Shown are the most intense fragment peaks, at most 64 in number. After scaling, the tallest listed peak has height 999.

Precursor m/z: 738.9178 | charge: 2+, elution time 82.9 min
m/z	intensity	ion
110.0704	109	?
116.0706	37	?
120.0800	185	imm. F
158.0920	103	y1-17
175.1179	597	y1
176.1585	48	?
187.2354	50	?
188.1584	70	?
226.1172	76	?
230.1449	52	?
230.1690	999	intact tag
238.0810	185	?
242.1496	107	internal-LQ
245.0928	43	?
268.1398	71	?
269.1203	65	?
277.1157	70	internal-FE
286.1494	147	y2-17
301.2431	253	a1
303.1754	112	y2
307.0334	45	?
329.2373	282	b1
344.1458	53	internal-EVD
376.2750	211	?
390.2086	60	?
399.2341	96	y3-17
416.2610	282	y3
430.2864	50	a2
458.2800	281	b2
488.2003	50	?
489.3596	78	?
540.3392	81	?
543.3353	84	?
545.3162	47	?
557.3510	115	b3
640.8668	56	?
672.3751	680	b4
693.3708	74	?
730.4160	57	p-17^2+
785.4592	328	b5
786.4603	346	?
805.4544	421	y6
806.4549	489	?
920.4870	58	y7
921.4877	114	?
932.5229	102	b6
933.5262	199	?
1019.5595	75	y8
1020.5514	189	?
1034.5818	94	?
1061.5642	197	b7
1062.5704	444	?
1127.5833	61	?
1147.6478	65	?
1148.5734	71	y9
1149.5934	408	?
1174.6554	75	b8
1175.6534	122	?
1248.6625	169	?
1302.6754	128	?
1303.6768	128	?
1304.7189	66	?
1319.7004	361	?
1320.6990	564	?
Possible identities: {"[TMT6plex]-VEVDIFELQR": "almost certain"}
Modifications: a TMT 6/10/11-plex tag on the N-terminus; Calculated monoisotopic mass: 1475.8187 Da; Bond coverage: 9 of 9; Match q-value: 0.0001; Observed mass: 1475.821 Da

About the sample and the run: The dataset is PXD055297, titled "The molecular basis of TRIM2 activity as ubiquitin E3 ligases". The study's record names Homo sapiens and Mus musculus. The sample was digested using trypsin. Fragmentation used: HCD.